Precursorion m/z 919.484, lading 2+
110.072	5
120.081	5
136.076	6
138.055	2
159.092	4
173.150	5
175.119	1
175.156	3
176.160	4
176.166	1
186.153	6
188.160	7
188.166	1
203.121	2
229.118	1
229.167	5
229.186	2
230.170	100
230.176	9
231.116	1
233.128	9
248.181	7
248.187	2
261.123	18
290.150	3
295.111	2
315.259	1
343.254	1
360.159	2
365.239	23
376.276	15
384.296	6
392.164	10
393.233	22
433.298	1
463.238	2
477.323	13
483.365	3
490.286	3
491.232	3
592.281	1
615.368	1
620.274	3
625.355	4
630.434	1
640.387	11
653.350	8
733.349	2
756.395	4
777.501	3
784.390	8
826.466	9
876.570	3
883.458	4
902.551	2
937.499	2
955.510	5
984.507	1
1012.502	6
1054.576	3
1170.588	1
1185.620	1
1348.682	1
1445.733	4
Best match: [+229.1629]-YPYMVEWYTK[+229.1629] (confident)
PTMs: a TMT 6/10/11-plex tag on the N-terminus and a TMT 6/10/11-plex tag on K10
Explained intensity: 68%
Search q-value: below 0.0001
Measured neutral mass: 1836.953 Da
Order taken from the database: none
Assignments:
110.072	5 unassigned
120.081	5 unassigned
136.076	6 immonium Y
138.055	2 unassigned
159.092	4 immonium W
173.150	5 unassigned
175.119	1 unassigned
175.156	3 unassigned
176.160	4 unassigned
176.166	1 unassigned
186.153	6 unassigned
188.160	7 unassigned
188.166	1 unassigned
203.121	2 unassigned
229.118	1 unassigned
229.167	5 unassigned
229.186	2 unassigned
230.170	100 intact tag
230.176	9 unassigned
231.116	1 unassigned
233.128	9 unassigned
248.181	7 unassigned
248.187	2 unassigned
261.123	18 unassigned
290.150	3 unassigned
295.111	2 unassigned
315.259	1 unassigned
343.254	1 unassigned
360.159	2 MVE internal
365.239	23 a1
376.276	15 y1
384.296	6 unassigned
392.164	10 PYM internal
393.233	22 b1
433.298	1 unassigned
463.238	2 unassigned
477.323	13 y2
483.365	3 unassigned
490.286	3 b2
491.232	3 PYMV internal
592.281	1 unassigned
615.368	1 unassigned
620.274	3 PYMVE internal
625.355	4 a3
630.434	1 unassigned
640.387	11 y3
653.350	8 b3
733.349	2 unassigned
756.395	4 a4
777.501	3 unassigned
784.390	8 b4
826.466	9 y4
876.570	3 unassigned
883.458	4 b5
902.551	2 unassigned
937.499	2 y5-H2O
955.510	5 y5
984.507	1 a6
1012.502	6 b6
1054.576	3 y6
1170.588	1 unassigned
1185.620	1 y7
1348.682	1 y8
1445.733	4 y9

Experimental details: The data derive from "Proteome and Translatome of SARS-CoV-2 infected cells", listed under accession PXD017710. Organism: Homo sapiens. Sample details: run type: fraction series; material: cells; fraction: 6. Digestion of the proteins employed trypsin. Recorded with HCD fragmentation (instrument: Q Exactive HF).